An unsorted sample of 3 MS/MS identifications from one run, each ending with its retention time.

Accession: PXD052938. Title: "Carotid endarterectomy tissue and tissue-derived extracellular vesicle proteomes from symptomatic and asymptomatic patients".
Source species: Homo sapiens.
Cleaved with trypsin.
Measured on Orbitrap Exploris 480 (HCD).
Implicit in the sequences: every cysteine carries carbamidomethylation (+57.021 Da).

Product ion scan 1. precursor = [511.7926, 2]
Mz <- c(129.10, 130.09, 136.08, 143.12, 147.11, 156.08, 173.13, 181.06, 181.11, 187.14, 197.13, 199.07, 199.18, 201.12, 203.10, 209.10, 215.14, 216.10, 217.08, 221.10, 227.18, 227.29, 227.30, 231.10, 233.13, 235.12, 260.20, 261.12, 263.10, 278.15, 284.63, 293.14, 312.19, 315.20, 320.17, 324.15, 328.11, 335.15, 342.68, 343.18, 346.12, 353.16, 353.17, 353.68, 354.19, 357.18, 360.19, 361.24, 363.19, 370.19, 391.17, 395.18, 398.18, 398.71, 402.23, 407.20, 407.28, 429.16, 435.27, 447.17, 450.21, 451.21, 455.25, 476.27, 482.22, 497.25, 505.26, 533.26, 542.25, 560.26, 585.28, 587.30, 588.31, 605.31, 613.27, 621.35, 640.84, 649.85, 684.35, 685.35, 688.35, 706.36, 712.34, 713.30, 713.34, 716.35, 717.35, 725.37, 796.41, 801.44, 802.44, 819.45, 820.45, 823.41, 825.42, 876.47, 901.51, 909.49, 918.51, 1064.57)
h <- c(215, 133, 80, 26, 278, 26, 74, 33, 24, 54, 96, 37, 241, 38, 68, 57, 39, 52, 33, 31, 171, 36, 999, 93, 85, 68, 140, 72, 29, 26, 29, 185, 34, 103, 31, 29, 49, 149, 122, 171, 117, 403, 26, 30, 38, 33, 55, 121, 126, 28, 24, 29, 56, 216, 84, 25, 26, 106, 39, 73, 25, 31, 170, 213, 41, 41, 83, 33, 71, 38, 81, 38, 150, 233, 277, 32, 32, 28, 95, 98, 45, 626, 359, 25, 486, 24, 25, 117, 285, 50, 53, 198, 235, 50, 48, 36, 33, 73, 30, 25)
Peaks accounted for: y1-H2O 129.10, y1-NH3 130.09, y1 147.11, a2 199.18, y2-NH3 201.12, b2 227.18, y3 315.20, y6-H2O++ 354.19, y6++ 363.19, internal AHW 395.18, y7++ 398.71, y4 402.23, a4 407.28, b4 435.27, y8++ 455.25, internal AHWS 482.22, y5 588.31, b5 621.35, y6 725.37, y7 796.41, b8 876.47, y8 909.49
ID: ILAHWSPAK, probability 0.99
Recorded at 29.9 min

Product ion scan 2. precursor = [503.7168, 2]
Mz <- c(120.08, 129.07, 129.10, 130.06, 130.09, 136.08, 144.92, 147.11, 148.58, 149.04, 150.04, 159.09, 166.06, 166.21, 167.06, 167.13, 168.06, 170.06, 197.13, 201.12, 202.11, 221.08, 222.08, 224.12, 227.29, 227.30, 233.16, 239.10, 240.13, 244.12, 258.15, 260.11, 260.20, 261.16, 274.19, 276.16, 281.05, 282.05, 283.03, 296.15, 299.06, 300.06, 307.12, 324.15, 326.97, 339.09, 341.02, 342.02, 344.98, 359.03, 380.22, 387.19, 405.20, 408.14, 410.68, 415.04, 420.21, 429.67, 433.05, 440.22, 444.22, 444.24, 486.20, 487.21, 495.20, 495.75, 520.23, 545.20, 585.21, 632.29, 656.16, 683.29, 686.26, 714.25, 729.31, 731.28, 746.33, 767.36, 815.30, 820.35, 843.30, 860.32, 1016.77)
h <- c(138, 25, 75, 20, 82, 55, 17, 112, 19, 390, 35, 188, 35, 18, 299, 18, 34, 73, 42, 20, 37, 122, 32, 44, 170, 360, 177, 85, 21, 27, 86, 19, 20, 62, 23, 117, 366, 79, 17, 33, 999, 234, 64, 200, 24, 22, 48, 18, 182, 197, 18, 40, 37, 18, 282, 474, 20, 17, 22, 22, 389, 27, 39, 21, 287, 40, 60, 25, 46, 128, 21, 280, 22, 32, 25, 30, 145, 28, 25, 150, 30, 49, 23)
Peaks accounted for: y1-H2O 129.10, y1-NH3 130.09, Y immonium 136.08, y1 147.11, W immonium 159.09, y2-H2O 258.15, y2 276.16, a2 296.15, b2 324.15, y3-H2O 387.19, y3 405.20, internal YDE 408.14, y6++ 410.68, b3 487.21, precursor-NH3++ 495.20, y4 520.23, internal HYDE 545.20, y5 683.29, b5 731.28, y6 820.35, b6 860.32
ID: WHYDEEK, probability 0.99
Recorded at 17.4 min

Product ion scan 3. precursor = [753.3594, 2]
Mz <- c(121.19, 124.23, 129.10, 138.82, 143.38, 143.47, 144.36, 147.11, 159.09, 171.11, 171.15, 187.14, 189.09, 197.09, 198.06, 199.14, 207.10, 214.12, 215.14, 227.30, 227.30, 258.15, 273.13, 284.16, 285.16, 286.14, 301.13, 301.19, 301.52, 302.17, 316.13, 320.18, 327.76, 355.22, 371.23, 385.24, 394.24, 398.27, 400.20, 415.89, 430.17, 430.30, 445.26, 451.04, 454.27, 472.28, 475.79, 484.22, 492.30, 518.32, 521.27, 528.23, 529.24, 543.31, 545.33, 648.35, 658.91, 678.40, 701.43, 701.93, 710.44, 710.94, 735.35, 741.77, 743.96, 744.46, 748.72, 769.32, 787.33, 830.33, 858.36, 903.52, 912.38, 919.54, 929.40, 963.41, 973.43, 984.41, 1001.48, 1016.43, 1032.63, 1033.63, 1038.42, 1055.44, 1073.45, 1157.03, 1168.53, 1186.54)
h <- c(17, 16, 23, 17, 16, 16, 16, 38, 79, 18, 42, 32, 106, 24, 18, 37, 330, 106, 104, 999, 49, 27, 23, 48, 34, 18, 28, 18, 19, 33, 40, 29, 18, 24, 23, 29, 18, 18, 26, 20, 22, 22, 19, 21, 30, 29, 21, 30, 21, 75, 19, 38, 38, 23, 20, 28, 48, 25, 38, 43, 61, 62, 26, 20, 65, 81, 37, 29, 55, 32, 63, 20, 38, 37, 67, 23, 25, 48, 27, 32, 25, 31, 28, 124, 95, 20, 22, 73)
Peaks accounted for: W immonium 159.09, y2-H2O 189.09, b2-NH3 197.09, y2 207.10, b2 214.12, internal SGL 258.15, y3-H2O 302.17, y3 320.18, internal SGLL 371.23, internal GLLT 385.24, b3 400.20, internal NWE 430.17, y5-H2O 472.28, b4 529.24, y7 648.35, b6-H2O 769.32, b6 787.33, b7 858.36, b8-NH3 912.38, b8 929.40, b9 1016.43, b10-H2O 1055.44, b10 1073.45, b11-H2O 1168.53, b11 1186.54
ID: VNWEEEAASGLLTS, probability 0.99
Recorded at 71.8 min